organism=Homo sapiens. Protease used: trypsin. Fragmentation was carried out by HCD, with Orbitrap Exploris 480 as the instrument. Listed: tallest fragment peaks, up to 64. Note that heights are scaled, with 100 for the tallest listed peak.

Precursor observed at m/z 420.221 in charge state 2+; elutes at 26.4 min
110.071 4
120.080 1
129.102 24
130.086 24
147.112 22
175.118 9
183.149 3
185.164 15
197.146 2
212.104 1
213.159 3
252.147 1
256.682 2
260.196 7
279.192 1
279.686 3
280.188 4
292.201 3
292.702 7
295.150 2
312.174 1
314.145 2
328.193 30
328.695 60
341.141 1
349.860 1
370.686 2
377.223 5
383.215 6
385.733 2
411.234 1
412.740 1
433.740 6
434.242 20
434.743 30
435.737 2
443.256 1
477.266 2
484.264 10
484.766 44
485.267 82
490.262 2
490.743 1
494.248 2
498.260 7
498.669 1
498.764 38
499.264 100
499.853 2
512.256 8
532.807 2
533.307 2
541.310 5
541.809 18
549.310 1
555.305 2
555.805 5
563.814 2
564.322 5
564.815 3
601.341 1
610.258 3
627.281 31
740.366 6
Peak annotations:
- 627.28: y5
- 185.16: a2
- 175.12: y1
- 740.37: y6
- 383.22: y3
- 110.07: immonium H
- 610.26: y5-NH3
- 213.16: b2
- 314.15: y5²⁺
- 295.15: y2-NH3
- 370.69: y6²⁺
- 312.17: y2
Proposed sequence: VLEDAHR - 75% or VLDEAHR - 15%
Observed mass: 838.427 Da